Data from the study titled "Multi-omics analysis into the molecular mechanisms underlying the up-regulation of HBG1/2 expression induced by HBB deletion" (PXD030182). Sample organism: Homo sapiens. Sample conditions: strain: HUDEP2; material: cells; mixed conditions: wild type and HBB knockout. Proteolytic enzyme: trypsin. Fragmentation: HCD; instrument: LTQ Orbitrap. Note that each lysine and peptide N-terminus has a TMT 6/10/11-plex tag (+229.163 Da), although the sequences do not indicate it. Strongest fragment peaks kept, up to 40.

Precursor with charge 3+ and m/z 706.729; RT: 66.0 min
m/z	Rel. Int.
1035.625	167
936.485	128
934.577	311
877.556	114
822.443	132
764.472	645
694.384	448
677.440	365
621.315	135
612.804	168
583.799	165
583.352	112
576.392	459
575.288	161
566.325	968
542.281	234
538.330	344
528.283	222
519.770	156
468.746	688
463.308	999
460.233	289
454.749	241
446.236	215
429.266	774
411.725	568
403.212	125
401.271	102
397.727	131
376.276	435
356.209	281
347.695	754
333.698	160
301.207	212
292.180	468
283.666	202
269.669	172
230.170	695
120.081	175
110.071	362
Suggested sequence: AQHQQNFTGLSTLSK 99%
Monoisotopic mass: 2117.1635 Da | Matched intensity: 83% | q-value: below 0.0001 | From protein: Serine/threonine-protein kinase SMG1 (SMG1, Q96Q15) | Position in protein: 1549-1563 | Order taken from the database: none
Peak assignments: 110.071 [imm(H)], 120.081 [imm(F)], 230.170 [tag ion], 283.666 [b3²⁺], 301.207 [b1], 347.695 [b4²⁺], 376.276 [y1], 401.271 [a2], 403.212 [b5-NH3²⁺], 411.725 [b5²⁺], 429.266 [b2], 460.233 [b6-NH3²⁺], 463.308 [y2], 468.746 [b6²⁺], 538.330 [a3], 542.281 [b7²⁺], 566.325 [b3], 576.392 [y3], 583.799 [b8-H2O²⁺], 612.804 [b9-NH3²⁺], 621.315 [b9²⁺], 677.440 [y4], 694.384 [b4], 764.472 [y5], 822.443 [b5], 877.556 [y6], 934.577 [y7], 936.485 [b6], 1035.625 [y8]